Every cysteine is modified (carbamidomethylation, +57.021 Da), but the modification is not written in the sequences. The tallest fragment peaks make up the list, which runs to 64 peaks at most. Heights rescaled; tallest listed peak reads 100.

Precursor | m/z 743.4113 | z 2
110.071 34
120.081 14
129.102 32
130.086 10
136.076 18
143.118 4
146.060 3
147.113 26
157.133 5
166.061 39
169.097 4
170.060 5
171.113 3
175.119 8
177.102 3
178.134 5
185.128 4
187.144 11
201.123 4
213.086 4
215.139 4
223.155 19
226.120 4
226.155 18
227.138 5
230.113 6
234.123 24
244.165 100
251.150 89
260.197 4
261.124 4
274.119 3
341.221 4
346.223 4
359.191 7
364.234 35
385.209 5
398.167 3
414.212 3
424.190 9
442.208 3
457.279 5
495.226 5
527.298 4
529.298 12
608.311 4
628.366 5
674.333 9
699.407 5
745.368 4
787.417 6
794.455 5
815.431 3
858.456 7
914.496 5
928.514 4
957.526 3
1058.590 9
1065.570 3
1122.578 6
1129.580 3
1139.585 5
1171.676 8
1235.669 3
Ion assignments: 147.113 (y(1)), 244.165 (y(2)), 359.191 (y(3)), 529.298 (y(5)), 628.366 (y(6)), 699.407 (y(7)), 1122.578 (y(10)), 1235.669 (y(11)), 251.150 (b(2)), 364.234 (b(3)), 527.298 (b(4)), 674.333 (b(5)), 787.417 (b(6)), 858.456 (b(7)), 957.526 (b(8)), 129.102 (y(1)-H2O), 130.086 (y(1)-NH3), 226.155 (y(2)-H2O), 227.138 (y(2)-NH3), 1058.590 (y(10)-CH4SO), 1171.676 (y(11)-CH4SO), 346.223 (b(3)-H2O), 385.209 (b(6)-H2O^2+), 794.455 (b(7)-CH4SO), 223.155 (a(2)), 143.118 (internal-AV-CO), 157.133 (internal-LA-CO), 171.113 (internal-AV), 185.128 (internal-LA), 213.086 (internal-DP), 261.124 (internal-M(ox)L), 341.221 (internal-LAVG), 414.212 (internal-HLY), 424.190 (internal-LYM(ox)), 495.226 (internal-YM(ox)LA), 110.071 (imm H), 136.076 (imm Y)
Candidate sequences:
#1 IHLYM(ox)LAVGIDPK: secure, 99%
Modifications: oxidation on M5
Precursor mass error: +1.3 ppm
Share of listed intensity explained: 74%
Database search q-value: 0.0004
Order not fixed by the main ion series: I1-H2, G9-I10

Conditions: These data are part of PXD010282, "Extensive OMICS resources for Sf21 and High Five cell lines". The study's record names Spodoptera frugiperda and Trichoplusia ni. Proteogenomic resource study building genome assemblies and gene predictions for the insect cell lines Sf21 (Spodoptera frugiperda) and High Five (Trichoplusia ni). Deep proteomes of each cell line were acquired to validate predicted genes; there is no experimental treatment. Recorded for this sample: strain: Sf21; material: cells; extract: tryptic peptides, high pH reversed-phase prefractionated; method: MaxQuant Andromeda peak list, HCD FTMS. Enzyme: trypsin. Multiply charged fragments may be listed at their singly charged m/z, since the data were charge-deconvoluted.